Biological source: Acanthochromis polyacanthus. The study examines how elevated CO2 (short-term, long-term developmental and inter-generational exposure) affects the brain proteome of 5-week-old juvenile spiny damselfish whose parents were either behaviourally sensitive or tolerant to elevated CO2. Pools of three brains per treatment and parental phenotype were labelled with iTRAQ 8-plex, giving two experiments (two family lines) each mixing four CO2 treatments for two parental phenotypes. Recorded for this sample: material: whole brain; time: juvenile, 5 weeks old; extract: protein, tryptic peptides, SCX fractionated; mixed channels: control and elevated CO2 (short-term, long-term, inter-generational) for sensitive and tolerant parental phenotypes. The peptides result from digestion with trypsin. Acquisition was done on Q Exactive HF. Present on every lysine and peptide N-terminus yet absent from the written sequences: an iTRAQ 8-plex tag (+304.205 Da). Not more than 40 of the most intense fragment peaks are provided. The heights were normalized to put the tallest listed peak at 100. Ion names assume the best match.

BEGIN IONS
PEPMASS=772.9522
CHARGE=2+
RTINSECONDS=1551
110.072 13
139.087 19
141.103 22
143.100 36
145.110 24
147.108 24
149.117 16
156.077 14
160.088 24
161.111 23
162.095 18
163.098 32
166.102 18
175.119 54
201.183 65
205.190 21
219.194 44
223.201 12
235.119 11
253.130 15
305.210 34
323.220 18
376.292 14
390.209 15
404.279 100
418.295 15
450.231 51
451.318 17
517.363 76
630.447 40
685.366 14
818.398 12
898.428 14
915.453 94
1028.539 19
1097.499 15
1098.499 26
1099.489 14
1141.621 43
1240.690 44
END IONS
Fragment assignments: 175.12 is y1, 305.21 is tag ion, 404.28 is b1, 450.23 is y4, 517.36 is b2, 630.45 is b3, 818.40 is y8, 898.43 is y9-NH3, 915.45 is y9, 1028.54 is y10, 1141.62 is y11
Likeliest peptide: VLLPPVGDSSTR (confidence 99%)
Elemental formula: C61[13C]7H117N18[15N]O21; Calculated monoisotopic mass: 1543.8877 Da; Precursor mass error: +1.4 ppm; Share of listed intensity explained: 45%; Cleavages seen: 6 of 11; Protein: Si:dkey-10o6.2 (A0A3Q1EZY7); Location: 232-243; Species: Acanthochromis polyacanthus; Residues whose order the peaks leave open: P5-D8, S9-T11